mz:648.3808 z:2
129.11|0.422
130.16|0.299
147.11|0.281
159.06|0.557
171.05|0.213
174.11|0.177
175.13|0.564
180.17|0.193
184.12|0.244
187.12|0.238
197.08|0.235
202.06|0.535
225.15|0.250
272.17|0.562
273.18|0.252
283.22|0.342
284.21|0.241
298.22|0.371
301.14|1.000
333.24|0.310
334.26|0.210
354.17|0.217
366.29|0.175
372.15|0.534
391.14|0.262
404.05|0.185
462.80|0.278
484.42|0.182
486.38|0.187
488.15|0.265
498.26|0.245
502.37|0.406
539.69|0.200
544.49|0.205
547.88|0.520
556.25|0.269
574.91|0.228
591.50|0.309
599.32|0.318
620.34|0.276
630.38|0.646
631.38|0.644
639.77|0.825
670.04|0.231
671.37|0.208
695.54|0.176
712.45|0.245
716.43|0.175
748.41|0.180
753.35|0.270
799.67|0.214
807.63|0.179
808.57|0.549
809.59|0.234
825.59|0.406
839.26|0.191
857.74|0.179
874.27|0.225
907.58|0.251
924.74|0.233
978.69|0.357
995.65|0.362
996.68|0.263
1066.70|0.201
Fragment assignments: 175.13 [y1 +R]; 272.17 [y2 +P]; 712.45 [y6]; 825.59 [y7 +L]; 462.80 [y8 2+ +V]; 995.65 [y9 +A]; 498.26 [y9 2+]; 547.88 [y10 2+ +V]; 591.50 [y11 2+ +S]; 202.06 [b2 +NS]; 301.14 [b3 +V]; 372.15 [b4 +A]; 907.58 [y8-NH3]; 184.12 [b2-H2O]; 283.22 [b3-H2O]; 354.17 [b4-H2O]; 174.11 [a2]; 996.68 [y9 M+1]
Ranking: {"NSVAVLNAVRPR": "almost certain, 99%"}
Modifications: none
Formula: C55H98N20O16
Precursor mass error: +0.1 ppm
Share of listed intensity explained: 35%
Cleavages seen: 8 of 11
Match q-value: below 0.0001
Residues the ladder does not order: N7-R10

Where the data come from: The sample is from Mycolicibacterium smegmatis. Peptides were generated by digestion with trypsin. Source instrument: Orbitrap Fusion. Fragments were measured at unit resolution, so match them within 0.5 m/z.